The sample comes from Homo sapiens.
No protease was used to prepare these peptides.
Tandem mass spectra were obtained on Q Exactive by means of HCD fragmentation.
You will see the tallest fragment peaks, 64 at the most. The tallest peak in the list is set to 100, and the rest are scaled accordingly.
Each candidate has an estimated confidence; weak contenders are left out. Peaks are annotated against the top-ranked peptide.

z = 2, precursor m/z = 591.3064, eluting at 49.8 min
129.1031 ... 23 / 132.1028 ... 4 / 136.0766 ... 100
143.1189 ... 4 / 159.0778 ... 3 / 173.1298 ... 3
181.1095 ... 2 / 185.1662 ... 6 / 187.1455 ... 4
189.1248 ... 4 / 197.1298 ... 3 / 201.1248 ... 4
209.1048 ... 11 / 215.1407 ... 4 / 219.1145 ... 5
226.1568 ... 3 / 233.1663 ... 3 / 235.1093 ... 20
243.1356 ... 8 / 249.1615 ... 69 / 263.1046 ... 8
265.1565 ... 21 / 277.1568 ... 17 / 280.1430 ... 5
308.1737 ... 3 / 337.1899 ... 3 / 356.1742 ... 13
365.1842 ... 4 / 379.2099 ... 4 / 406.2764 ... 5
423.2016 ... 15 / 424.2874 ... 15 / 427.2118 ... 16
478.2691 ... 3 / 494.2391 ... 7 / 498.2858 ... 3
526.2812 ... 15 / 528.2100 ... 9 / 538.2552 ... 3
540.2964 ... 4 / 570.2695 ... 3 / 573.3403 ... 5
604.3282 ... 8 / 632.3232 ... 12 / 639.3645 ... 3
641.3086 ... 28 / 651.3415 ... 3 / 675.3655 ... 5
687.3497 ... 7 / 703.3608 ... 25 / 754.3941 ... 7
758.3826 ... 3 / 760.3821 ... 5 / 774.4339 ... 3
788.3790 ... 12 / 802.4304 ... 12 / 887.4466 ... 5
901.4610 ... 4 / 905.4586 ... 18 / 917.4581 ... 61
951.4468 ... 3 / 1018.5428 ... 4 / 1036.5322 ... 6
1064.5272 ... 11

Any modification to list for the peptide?
No, nothing to report.

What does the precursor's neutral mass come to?
It is 1180.598 Da, since (m/z − 1.00728) × 2 gives that value.

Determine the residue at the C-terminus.
V, valine.

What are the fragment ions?
y2 265.16, y6 687.35, y7 758.38, y8 905.46, y9 1018.54, b2 277.16, b5 632.32, b6 703.36, b7 802.43, b8 917.46, b9 1064.53, y8-H2O 887.45, a2 249.16, a5 604.33, a6 675.37, a7 774.43, a9 1036.53, int. AH-CO 181.11, int. AH 209.10, int. FA 219.11, int. DF-CO 235.11, int. DF 263.10, int. AHA 280.14, int. HAV 308.17, int. FAH 356.17, int. AHAV 379.21, int. HAVD 423.20, int. FAHA 427.21, immonium Y 136.08

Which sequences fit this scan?
YLFAHAVDFV
Match confidence: confident, 99%